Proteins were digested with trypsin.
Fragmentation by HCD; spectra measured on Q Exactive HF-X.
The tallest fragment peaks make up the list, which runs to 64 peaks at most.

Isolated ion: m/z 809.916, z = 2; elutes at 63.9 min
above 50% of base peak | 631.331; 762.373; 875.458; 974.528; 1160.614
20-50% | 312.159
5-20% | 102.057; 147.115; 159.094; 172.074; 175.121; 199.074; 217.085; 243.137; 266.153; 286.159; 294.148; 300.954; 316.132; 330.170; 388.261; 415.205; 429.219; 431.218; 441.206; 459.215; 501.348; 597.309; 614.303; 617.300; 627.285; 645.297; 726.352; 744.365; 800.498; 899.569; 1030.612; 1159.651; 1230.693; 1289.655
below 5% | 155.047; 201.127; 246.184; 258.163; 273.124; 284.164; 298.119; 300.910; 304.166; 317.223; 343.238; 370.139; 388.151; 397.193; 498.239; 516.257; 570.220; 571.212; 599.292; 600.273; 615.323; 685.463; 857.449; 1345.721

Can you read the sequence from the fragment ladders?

The precursor's neutral mass is 1617.817 Da, given m/z 809.916 and charge 2+.

y series, reading in from the C-terminus, initial value water plus a proton (19.018):
y1 175.121: +156.103 = R
y2 304.166: +129.045 = E
y ion 631.331: +327.165 = residues not identified by this step
y ion 762.373: +131.042 = M
y ion 875.458: +113.085 = L/I
y ion 974.528: +99.070 = V
y ion 1160.614: +186.086 = W
y ion 1289.655: +129.041 = E
Taking the last y ion from MH+ leaves 329.17 = residues not identified by this step

The b ions, taken from the N-terminus, build up from a proton (1.007):
b2 217.085: +216.078 = a gap that fits C + L/I, or D + T, or E + S (order open)
b3 330.170: +113.085 = L/I
b4 459.215: +129.045 = E
b5 645.297: +186.082 = W
b6 744.365: +99.068 = V
b7 857.449: +113.084 = L/I

Result: [216.078 Da]LEWVLM[327.165 Da]ER, incomplete where a mass is shown. L = Leu or Ile.

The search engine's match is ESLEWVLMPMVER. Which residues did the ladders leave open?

216.078: ES, 216.075 by calculation
327.165: PMV, 327.162 by calculation
The whole peptide comes to 1617.789 Da, against 1617.817 measured.

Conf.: 99%
Interpreted peaks:
  102.057 a(1)
  159.094 imm W
  175.121 y(1)
  199.074 b(2)-H2O
  201.127 internal-SL
  217.085 b(2)
  243.137 internal-LE
  258.163 internal-WV-CO
  286.159 internal-WV
  304.166 y(2)
  312.159 b(3)-H2O
  316.132 internal-EW
  330.170 b(3)
  397.193 internal-EWV-H2O
  415.205 internal-EWV
  429.219 internal-LEW
  431.218 a(4)
  441.206 b(4)-H2O
  459.215 b(4)
  614.303 y(5)-NH3
  617.300 a(5)
  627.285 b(5)-H2O
  631.331 y(5)
  645.297 b(5)
  726.352 b(6)-H2O
  744.365 b(6)
  762.373 y(6)
  857.449 b(7)
  875.458 y(7)
  974.528 y(8)
  1160.614 y(9)
  1289.655 y(10)
Another precursor seems to contribute: GNTDAEMVDALIAAVK/2 at m/z 809.42, with y(1) 147.115, b(2) 172.074, y(2) 246.184, b(3) 273.124, y(3) 317.223, b(4) 388.151, y(4) 388.261, y(5) 501.348, y(8) 800.498, y(9) 899.569, y(10) 1030.612, y(11) 1159.651, y(12) 1230.693, y(13) 1345.721